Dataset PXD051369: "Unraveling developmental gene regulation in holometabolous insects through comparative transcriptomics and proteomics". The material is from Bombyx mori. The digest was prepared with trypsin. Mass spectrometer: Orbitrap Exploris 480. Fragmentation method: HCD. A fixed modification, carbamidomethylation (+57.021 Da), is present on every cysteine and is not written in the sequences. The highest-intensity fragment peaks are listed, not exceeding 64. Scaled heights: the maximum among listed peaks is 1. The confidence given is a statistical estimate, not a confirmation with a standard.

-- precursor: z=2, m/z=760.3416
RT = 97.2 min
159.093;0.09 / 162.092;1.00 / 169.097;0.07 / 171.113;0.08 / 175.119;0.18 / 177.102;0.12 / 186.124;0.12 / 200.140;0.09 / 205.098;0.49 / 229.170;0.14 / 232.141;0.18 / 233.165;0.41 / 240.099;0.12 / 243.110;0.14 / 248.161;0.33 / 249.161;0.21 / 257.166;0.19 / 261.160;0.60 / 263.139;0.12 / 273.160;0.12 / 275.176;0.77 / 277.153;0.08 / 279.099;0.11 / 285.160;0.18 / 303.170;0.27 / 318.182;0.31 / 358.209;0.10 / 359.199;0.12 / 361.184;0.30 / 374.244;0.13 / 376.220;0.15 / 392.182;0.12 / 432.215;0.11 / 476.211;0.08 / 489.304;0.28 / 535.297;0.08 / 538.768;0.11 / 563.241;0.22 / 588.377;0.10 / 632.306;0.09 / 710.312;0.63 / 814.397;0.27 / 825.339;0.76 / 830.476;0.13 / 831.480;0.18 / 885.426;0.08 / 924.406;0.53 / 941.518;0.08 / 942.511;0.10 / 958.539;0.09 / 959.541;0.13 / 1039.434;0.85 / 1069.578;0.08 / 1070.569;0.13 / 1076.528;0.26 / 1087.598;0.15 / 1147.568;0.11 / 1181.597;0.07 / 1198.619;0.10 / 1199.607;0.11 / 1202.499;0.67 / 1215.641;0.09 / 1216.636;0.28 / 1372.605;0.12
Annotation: y1 (175.119), y2 (232.141), y3 (361.184), y4 (476.211), y5 (563.241), y6 (710.312), y7 (825.339), y8 (924.406), y9 (1039.434), y10 (1202.499), y12 (1372.605), b2 (205.098), b3 (318.182), a2 (177.102), internal-LYD (392.182)
Possible identities:
1) FGLYDVDFSDEGR [0.99]
Mods: none
Molecular formula: C68H94N16O24
Calculated mass: 1518.6627 Da
Precursor mass error: +3.9 ppm
Share of listed intensity explained: 38%
Cleavages seen: 12 of 12
Precursor neutral mass: 1518.669 Da